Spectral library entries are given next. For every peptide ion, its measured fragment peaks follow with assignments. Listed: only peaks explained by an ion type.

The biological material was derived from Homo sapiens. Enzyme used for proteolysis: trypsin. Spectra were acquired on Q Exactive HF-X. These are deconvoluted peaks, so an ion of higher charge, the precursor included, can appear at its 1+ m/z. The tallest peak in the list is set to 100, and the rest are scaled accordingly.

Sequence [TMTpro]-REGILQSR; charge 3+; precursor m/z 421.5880
112.09	25	Imm-R-NH3
157.11	5	y1-H2O
158.09	34	y1-NH3
175.12	69	y1
231.16	10	b1++
245.12	16	y2-NH3
262.15	16	y2
287.17	5	b2-NH3++
305.21	9	whole tag
373.18	10	y3-NH3
390.21	29	y3
437.28	13	b5++
486.27	4	y4-NH3
503.29	51	y4
573.33	8	b2-NH3
616.38	8	y5
630.35	32	b3-NH3
673.40	39	y6
732.47	16	a4
743.44	10	b4-NH3
760.46	15	b4
784.43	8	y7-H2O
802.44	50	y7
973.61	8	a6
1001.61	12	b6
1262.75	100	p
How sure: almost certain, 99%

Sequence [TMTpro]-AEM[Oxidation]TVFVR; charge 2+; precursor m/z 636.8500
120.08	38	Imm-F
158.09	12	y1-NH3
175.12	100	y1
257.16	22	y2-NH3
274.19	8	y2
305.21	17	whole tag
348.26	9	a1
376.25	22	b1
404.23	17	y3-NH3
421.26	9	y3
477.30	22	a2
505.29	13	b2
520.32	45	y4
588.33	10	b3-CH4SO
604.34	12	y5-NH3
621.37	13	y5
689.38	20	b4-CH4SO
704.41	33	y6-CH4SO
753.38	12	b4
788.45	24	b5-CH4SO
833.45	10	y7-CH4SO
852.44	10	b5
935.51	18	b6-CH4SO
1272.69	27	p
How sure: almost certain, 99%

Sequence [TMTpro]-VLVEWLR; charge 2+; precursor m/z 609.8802
112.09	7	Imm-R-NH3
157.11	3	y1-H2O
158.09	16	y1-NH3
159.09	46	Imm-W
175.12	89	y1
271.18	25	y2-NH3
288.20	9	y2
305.21	7	whole tag
342.20	8	internal LVE
376.29	11	a1
404.28	29	b1
415.20	4	internal VEW
457.26	14	y3-NH3
474.28	52	y3
517.37	31	b2
528.28	6	internal LVEW
586.30	4	y4-NH3
603.32	6	y4
616.44	25	b3
702.39	10	y5
717.48	5	a4
745.48	59	b4
815.48	20	y6
903.57	6	a5
931.56	8	b5
1218.75	100	p
How sure: almost certain, 99%

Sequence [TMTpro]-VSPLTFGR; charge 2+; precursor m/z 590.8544
112.09	25	Imm-R-NH3
120.08	57	Imm-F
157.11	7	y1-H2O
158.09	44	y1-NH3
175.12	84	y1
215.11	36	y2-NH3
232.14	19	y2
280.17	8	internal SPL-H2O
298.18	15	internal SPL
305.21	24	whole tag
312.19	31	internal PLT
362.18	27	y3-NH3
376.29	26	a1
379.21	26	y3
399.22	23	internal SPLT
404.28	46	b1
459.26	7	internal PLTF
463.23	18	y4-NH3
473.30	17	b2-H2O
480.26	24	y4
491.32	61	b2
673.37	26	y6-NH3
673.46	13	a4
690.39	49	y6
701.45	34	b4
760.40	14	y7-NH3
777.43	48	y7
784.49	13	b5-H2O
802.50	17	b5
1180.70	100	p
How sure: almost certain, 99%

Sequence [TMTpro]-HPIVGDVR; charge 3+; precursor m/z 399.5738
110.07	51	Imm-H
112.09	2	Imm-R-NH3
158.09	6	y1-NH3
175.12	25	y1
183.15	48	internal PI-CO
185.16	2	internal IV-CO
211.14	11	internal PI
213.16	1	internal IV
221.64	8	b1++
257.16	9	y2-NH3
272.12	6	internal VGD
274.19	100	y2
305.21	16	whole tag
310.21	1	internal PIV
326.71	1	b3++
414.28	32	a1
429.21	2	y4-NH3
442.27	59	b1
446.24	6	y4
482.26	1	internal PIVGD
528.28	2	y5-NH3
539.33	5	b2
545.30	29	y5
624.42	22	a3
658.39	13	y6
755.44	9	y7
How sure: almost certain, 99%